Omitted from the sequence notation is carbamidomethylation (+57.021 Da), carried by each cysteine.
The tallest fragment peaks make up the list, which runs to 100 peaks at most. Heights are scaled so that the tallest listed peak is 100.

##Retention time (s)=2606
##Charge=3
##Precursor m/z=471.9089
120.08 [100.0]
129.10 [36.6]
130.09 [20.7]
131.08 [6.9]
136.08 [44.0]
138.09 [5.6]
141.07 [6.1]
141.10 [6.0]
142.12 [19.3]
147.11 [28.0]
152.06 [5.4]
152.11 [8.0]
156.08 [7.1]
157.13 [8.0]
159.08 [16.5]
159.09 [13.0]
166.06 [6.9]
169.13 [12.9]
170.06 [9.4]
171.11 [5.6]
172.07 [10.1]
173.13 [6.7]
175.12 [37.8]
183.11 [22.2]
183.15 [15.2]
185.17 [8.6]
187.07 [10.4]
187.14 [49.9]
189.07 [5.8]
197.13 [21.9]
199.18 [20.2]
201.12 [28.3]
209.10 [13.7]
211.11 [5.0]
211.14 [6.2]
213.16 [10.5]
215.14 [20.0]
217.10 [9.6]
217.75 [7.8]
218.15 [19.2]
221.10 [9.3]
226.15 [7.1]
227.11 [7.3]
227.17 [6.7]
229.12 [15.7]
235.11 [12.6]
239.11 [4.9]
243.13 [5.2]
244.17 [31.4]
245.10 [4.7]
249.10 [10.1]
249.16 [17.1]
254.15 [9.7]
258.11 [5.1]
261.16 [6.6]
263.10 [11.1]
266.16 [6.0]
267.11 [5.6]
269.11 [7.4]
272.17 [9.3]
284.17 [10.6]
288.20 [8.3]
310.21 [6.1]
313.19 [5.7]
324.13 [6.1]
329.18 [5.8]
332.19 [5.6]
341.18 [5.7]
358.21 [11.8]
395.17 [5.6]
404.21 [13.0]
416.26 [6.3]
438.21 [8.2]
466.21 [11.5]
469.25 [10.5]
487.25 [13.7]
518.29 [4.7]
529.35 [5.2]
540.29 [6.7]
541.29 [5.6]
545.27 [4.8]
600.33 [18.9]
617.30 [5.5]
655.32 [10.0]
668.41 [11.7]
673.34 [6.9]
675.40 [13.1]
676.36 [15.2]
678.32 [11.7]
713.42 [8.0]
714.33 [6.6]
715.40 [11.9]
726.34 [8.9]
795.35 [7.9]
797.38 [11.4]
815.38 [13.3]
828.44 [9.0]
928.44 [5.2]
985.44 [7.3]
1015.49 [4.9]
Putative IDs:
- ITLTGMAADAHANK (99%)
PTMs: none; Chemical formula: C59H100N18O20S; Precursor mass error: -2.4 ppm; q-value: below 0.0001; From protein: glycerophosphodiester phosphodiesterase (glpQ, B4EWY9); Protein positions: 293-306
Interpreted peaks: 129.10 y1-H2O | 130.09 y1-NH3 | 131.08 y2²⁺ | 147.11 y1 | 187.14 a2 | 197.13 b2-H2O | 215.14 b2 | 261.16 y2 | 310.21 b3-H2O | 332.19 y3 | 469.25 y4 | 540.29 y5 | 655.32 y6 | 726.34 y7 | 797.38 y8 | 928.44 y9 | 985.44 y10
Apparently also in the isolation window: LDIIENPK [z=2] - 229.12 b2 | 244.17 y2 | 358.21 y3 | 487.25 y4 | 600.33 y5 | 713.42 y6 | 828.44 y7

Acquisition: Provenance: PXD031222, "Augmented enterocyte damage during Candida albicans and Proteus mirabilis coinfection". Organisms in this study: Candida albicans and Proteus mirabilis HI4320. Cleaved with trypsin. Which instrument? Q Exactive HF.